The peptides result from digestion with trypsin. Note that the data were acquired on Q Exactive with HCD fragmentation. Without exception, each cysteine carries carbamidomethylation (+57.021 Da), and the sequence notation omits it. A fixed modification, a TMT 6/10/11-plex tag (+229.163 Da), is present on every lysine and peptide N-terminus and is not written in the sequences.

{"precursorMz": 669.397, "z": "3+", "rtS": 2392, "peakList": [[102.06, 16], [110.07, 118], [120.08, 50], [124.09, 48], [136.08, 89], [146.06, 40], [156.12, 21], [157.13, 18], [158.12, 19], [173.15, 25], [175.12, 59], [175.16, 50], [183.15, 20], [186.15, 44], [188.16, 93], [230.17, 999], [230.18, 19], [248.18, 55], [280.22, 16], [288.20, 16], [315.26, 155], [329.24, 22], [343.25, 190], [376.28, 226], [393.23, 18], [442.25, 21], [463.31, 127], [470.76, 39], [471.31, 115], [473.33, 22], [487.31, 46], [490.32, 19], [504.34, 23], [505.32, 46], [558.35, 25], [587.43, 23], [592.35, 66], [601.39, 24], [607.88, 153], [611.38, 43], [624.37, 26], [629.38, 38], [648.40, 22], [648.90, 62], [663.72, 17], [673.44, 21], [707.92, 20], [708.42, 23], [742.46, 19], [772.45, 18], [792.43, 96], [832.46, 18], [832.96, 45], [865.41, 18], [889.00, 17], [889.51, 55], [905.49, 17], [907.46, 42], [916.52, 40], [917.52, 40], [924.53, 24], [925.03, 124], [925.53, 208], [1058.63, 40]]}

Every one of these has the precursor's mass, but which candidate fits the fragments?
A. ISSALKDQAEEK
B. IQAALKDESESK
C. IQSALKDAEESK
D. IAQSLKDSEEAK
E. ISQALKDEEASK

IQSALKDAEESK, option C.

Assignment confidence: confident
Ion assignments:
102.06  immonium E
230.17  tag ion
315.26  a1
343.25  b1
376.28  y1
463.31  y2
471.31  b2
558.35  b3
592.35  y3
601.39  a4
607.88  b7²⁺
629.38  b4
663.72  precursor-NH3³⁺
707.92  b9²⁺
742.46  b5
772.45  b10²⁺
792.43  y5
832.46  y11²⁺
907.46  y6